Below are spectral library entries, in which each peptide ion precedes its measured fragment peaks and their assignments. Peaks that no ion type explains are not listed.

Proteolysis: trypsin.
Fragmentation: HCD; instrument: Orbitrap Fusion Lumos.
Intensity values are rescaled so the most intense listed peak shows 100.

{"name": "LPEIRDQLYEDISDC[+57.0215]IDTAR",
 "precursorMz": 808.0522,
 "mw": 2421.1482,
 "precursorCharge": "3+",
 "peaks": [[175.118, 15.6, "y1"], [183.148, 9.6, "a2"], [215.137, 18.0, "internal-EI-CO"], [243.132, 14.5, "internal-EI"], [293.110, 7.1, "internal-YE"], [347.201, 23.6, "y3"], [426.729, 8.6, "b7^2+"], [427.231, 8.9, "b7^2+ M+1"], [462.229, 17.7, "y4"], [575.313, 11.7, "y5"], [611.313, 9.4, "internal-PEIRD"], [686.841, 16.1, "b11^2+"], [687.336, 17.1, "b11^2+ M+1"], [735.341, 35.6, "y6"], [835.405, 15.0, "b14-H2O^2+"], [850.366, 29.1, "y7"], [852.452, 14.7, "b7"], [937.398, 100.0, "y8"], [937.544, 7.9, "a8"], [965.532, 15.5, "b8"], [1050.481, 12.7, "y9"], [1051.481, 15.0, "y9 M+1"], [1106.509, 10.6, "y18^2+"], [1128.598, 12.6, "b9"], [1155.034, 25.4, "y19^2+"], [1165.505, 20.0, "y10"], [1294.548, 22.2, "y11"], [1372.663, 30.1, "b11"]]}
Reliability: 0.99

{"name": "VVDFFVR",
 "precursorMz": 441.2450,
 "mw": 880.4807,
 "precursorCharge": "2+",
 "peaks": [[120.080, 6.6, "imm(F)"], [171.148, 60.3, "a2"], [175.118, 22.6, "y1"], [199.143, 10.4, "b2"], [235.106, 10.1, "internal-DF-CO"], [257.160, 12.9, "y2-NH3"], [263.101, 16.6, "internal-DF"], [274.186, 5.2, "y2"], [295.142, 3.9, "internal-FF"], [314.169, 6.2, "b3"], [362.168, 3.5, "internal-VDF"], [404.228, 7.9, "y3-NH3"], [410.170, 12.8, "internal-DFF"], [421.254, 8.2, "y3"], [568.322, 70.1, "y4"], [665.337, 4.2, "y5-H2O"], [683.348, 100.0, "y5"], [782.416, 30.9, "y6"]]}
Reliability: 0.99